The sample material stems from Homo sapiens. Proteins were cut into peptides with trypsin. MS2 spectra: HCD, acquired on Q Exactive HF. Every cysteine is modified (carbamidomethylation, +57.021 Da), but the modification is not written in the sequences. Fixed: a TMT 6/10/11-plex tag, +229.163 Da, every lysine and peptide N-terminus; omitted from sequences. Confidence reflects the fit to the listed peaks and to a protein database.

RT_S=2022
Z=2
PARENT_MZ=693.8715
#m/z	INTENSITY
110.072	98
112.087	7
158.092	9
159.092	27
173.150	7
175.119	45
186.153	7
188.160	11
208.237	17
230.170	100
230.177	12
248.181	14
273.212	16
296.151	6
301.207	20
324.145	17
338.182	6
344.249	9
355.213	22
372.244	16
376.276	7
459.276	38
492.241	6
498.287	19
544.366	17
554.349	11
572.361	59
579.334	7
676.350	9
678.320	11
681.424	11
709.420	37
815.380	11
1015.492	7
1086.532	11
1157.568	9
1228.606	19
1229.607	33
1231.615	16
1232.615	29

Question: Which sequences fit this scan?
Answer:
- AASLHWTSER (prob. 99%)

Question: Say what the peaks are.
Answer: 175.119 is y1; 492.241 is y4; 678.320 is y5; 815.380 is y6; 1015.492 is y8; 1086.532 is y9; 301.207 is b1; 372.244 is b2; 459.276 is b3; 572.361 is b4; 709.420 is b5; 355.213 is b5++; 158.092 is y1-NH3; 554.349 is b4-H2O; 273.212 is a1; 344.249 is a2; 544.366 is a4; 681.424 is a5; 296.151 is internal-HW-CO; 324.145 is internal-HW; 338.182 is internal-SLH; 110.072 is H immonium; 112.087 is R-NH3 immonium; 159.092 is W immonium; 230.170 is tag ion

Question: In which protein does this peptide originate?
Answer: Succinate dehydrogenase [ubiquinone] cytochrome b small subunit, mitochondrial (SDHD, O14521), residues 61 to 70.